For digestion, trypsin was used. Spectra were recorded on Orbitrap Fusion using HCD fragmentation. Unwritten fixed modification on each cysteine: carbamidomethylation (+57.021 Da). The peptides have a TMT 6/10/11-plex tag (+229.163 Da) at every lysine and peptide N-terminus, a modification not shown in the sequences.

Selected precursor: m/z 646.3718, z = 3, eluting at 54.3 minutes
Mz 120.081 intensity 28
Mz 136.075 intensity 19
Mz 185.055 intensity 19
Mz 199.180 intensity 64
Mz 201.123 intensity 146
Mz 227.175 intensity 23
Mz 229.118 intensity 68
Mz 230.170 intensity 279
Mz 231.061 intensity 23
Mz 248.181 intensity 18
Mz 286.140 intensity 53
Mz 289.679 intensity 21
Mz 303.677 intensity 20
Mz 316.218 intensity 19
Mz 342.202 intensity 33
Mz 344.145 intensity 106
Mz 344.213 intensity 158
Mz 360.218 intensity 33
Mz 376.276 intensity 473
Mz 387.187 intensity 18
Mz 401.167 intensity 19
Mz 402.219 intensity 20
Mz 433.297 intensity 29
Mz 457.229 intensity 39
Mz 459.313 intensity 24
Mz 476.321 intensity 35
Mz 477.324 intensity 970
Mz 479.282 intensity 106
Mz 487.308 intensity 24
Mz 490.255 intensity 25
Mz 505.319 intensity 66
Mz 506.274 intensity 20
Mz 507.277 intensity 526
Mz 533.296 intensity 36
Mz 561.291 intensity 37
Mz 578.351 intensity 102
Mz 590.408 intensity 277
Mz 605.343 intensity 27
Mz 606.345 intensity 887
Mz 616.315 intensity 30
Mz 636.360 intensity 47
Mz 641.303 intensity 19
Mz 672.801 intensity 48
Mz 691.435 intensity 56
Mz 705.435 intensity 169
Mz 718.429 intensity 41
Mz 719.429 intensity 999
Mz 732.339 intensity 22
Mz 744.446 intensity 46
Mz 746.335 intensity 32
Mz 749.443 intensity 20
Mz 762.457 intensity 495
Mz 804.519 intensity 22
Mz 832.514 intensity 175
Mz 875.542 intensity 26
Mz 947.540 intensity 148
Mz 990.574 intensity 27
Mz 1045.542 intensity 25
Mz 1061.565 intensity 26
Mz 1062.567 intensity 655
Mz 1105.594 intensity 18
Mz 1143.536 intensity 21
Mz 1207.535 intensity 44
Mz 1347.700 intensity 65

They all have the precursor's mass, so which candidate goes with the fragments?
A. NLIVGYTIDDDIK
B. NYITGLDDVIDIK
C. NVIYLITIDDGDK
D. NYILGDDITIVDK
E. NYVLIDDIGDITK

E, peptide NYVLIDDIGDITK. Matching the b and y ions to the spectrum gives 4 for A, 3 for B, 5 for C, 3 for D and 16 for E.

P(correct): 99%
Matched peaks:
136.075	Imm-Y
199.180	internal-LI-CO
201.123	internal-ID-CO
227.175	internal-LI
229.118	internal-ID
230.170	whole tag
231.061	internal-DD
286.140	internal-DIG
316.218	a1+
342.202	internal-LID
344.145	internal-IDD
344.213	b1+
376.276	y1+
387.187	internal-GDIT
401.167	internal-DDIG
457.229	internal-LIDD
459.313	y2-H2O+
477.324	y2+
479.282	a2+
490.255	b2-NH3+
507.277	b2+
578.351	a3+
590.408	y3+
606.345	b3+
691.435	a4+
705.435	y4+
719.429	b4+
744.446	y5-H2O+
762.457	y5+
804.519	a5+
832.514	b5+
875.542	y6+
947.540	b6+
990.574	y7+
1045.542	b7-NH3+
1062.567	b7+
1105.594	y8+
1347.700	b10+